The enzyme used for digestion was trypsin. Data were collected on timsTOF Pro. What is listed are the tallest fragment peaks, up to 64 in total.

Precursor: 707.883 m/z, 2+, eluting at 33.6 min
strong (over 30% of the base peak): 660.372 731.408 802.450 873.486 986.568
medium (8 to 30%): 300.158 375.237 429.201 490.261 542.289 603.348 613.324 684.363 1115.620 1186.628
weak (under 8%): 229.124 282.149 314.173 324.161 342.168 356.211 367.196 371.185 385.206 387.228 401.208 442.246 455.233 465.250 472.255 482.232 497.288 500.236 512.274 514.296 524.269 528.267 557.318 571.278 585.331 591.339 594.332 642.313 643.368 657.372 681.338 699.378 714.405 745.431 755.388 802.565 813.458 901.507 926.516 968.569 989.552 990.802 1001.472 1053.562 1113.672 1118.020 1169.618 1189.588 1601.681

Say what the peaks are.
375.237 -> y3 +SLR | 490.261 -> y4 +N(+0.98) | 603.348 -> y5 +I | 660.372 -> y6 +G | 731.408 -> y7 +A | 802.450 -> y8 +A | 873.486 -> y9 +A | 986.568 -> y10 +L | 1115.620 -> y11 +E | 229.124 -> b2 +DI | 300.158 -> b3 +A | 429.201 -> b4 +E | 542.289 -> b5 +L | 613.324 -> b6 +A | 684.363 -> b7 +A | 755.388 -> b8 +A | 472.255 -> y4-18 | 585.331 -> y5-18 | 968.569 -> y10-18 | 1169.618 -> y12-17 | 282.149 -> b3-18 | 524.269 -> b5-18 | 401.208 -> a4 | 699.378 -> precursor-17^2 | 314.173 -> IAE internal

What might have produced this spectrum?
DIAELAAAGIN(+0.98)SLR
Chance of being right: 0.99